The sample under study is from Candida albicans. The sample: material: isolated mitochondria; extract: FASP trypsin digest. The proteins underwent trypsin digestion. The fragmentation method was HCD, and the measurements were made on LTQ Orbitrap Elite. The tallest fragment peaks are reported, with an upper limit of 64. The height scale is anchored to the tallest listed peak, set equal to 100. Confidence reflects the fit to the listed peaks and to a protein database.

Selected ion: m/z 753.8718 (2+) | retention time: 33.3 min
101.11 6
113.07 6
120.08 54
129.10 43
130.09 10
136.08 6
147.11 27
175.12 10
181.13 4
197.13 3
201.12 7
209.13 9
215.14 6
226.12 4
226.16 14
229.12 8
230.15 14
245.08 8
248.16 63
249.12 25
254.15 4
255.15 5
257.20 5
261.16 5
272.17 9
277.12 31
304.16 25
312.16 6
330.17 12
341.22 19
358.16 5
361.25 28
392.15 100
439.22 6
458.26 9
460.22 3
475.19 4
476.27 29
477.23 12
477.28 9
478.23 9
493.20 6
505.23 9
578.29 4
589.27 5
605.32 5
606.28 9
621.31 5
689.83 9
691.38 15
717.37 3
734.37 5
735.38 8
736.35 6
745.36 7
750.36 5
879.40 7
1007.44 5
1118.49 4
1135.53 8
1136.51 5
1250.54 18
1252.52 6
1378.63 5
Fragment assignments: y1 at 175.12; y2 at 272.17; y4 at 621.31; y5 at 750.36; y6 at 879.40; y7 at 1007.44; y8 at 1135.53; y9 at 1250.54; y10 at 1378.63; y10++ at 689.83; b2 at 257.20; y2-NH3 at 255.15; y8-NH3 at 1118.49; a1 at 101.11; prec-NH3++ at 745.36; immonium Y at 136.08
Call: KKDQQEEYWPR [fairly confident, 90%]
Modifications: none
Monoisotopic mass: 1505.7263 Da
Error: +1.8 ppm
Share of listed intensity explained: 14%
Cleavages seen: 9 of 10
Neutral mass: 1505.729 Da
Order not fixed by the main ion series: Y8-W9